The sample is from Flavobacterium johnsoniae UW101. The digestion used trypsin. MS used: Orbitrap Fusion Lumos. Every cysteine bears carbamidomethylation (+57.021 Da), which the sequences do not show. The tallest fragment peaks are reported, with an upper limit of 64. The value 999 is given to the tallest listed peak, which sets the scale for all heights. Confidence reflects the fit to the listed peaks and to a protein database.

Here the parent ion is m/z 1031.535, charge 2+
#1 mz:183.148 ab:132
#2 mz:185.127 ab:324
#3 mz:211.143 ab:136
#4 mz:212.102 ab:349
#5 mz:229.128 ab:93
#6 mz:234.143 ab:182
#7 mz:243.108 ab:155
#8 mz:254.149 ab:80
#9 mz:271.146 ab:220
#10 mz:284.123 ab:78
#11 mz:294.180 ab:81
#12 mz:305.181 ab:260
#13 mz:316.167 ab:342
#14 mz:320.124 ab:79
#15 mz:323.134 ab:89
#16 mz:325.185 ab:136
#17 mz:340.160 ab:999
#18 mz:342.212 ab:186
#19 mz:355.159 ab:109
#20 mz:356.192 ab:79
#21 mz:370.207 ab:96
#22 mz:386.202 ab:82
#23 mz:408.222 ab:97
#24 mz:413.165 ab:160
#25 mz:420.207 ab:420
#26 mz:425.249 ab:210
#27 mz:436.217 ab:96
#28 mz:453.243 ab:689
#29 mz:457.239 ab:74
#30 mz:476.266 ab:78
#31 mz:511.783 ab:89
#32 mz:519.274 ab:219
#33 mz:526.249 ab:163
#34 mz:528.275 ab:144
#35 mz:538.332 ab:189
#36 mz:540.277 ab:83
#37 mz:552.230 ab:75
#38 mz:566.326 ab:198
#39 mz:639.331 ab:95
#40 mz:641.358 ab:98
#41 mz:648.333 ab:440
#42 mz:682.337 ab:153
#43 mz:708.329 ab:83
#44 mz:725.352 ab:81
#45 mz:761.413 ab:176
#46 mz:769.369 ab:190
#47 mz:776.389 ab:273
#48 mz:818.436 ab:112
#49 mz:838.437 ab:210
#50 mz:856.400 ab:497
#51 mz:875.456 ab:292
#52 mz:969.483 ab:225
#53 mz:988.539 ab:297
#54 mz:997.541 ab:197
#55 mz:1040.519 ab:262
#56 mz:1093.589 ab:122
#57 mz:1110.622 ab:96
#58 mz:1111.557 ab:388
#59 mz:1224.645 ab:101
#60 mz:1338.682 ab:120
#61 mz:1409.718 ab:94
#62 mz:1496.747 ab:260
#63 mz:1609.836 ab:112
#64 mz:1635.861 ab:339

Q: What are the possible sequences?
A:
1. IPNQISANIAAISSYVDASK (confidence 0.99)

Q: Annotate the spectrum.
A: 340.160 int(PNQ), 453.243 b4, 856.400 y8, 420.207 y4, 1111.557 y11, 212.102 int(PN), 185.127 int(IA), 1040.519 y10, 1496.747 y15, 305.181 y3, 969.483 y9, 519.274 y5, 838.437 b8, 425.249 a4, 566.326 b5, 769.369 y7, 538.332 a5, 234.143 y2, 243.108 int(NQ), 682.337 y6, 325.185 b3, 211.143 b2, 183.148 a2, 1093.589 b11, 1338.682 y13, 1609.836 y16, 1224.645 y12, 370.207 int(ANIA), 436.217 b4-NH3, 1409.718 y14, 540.277 int(PNQIS), 386.202 int(ISAN), 356.192 int(NQI)

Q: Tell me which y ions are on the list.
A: y2, y3, y4, y5, y6, y7, y8, y9, y10, y11, y12, y13, y14, y15 and y16.

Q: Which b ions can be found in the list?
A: b2, b3, b4, b5, b8 and b11.